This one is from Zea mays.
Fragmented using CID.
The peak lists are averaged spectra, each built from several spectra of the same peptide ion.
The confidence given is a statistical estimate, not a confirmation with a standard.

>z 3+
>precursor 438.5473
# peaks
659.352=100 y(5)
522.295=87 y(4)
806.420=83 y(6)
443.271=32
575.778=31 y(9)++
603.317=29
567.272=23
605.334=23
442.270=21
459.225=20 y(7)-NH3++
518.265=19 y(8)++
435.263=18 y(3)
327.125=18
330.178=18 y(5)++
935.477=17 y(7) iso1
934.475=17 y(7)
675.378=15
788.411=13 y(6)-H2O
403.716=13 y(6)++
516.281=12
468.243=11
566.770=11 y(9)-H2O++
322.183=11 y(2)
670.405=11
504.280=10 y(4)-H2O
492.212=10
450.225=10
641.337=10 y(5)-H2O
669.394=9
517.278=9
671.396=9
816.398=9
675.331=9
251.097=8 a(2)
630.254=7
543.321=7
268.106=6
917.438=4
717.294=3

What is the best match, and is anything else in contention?
1. YDTQFHSLFR - firm